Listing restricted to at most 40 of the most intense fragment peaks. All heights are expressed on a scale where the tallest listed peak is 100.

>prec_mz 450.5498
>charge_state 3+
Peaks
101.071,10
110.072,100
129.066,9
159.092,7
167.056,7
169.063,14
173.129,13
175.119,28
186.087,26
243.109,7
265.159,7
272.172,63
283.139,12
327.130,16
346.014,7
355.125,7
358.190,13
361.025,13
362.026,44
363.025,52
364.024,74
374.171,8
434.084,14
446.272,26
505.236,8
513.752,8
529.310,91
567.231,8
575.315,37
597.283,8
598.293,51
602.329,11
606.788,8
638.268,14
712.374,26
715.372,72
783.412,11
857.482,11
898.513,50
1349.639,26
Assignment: HWNEAHEATVR
Assignment confidence: near certain, 99%
Calculated monoisotopic mass: 1348.6272 Da
Precursor error: +0.2 ppm
Explained intensity: 30%
Cleavages seen: 7 of 10
Precursor neutral mass: 1348.628 Da
Order taken from the database: N3-E4, A8-V10
Marked peaks:
110.072,H immonium
159.092,W immonium
175.119,y1
446.272,y4
505.236,y9-NH3^2+
513.752,y9^2+
567.231,b4
575.315,y5
606.788,y10^2+
638.268,b5
712.374,y6
783.412,y7
1349.639,prec

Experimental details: The sample comes from Pseudomonas aeruginosa BWHPSA046. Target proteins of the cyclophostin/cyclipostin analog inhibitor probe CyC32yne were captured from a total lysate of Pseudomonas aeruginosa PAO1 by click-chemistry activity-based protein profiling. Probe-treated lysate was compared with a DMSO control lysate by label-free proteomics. Lysate (1 mg/mL) incubated with CyC32yne 200 µM or DMSO overnight; click reaction with desthiobiotin-PEG3-azide; acetone precipitation; streptavidin enrichment; in-gel trypsin digestion; nanoLC-MS/MS on Q Exactive Plus (HCD). Sample conditions: strain: PAO1; material: total cell lysate; extract: streptavidin enrichment of desthiobiotin-clicked proteins. The peptides come from proteins digested with trypsin. Tandem mass spectra were obtained on Q Exactive Plus. Charge deconvolution was applied to those fragments whose charge was readable.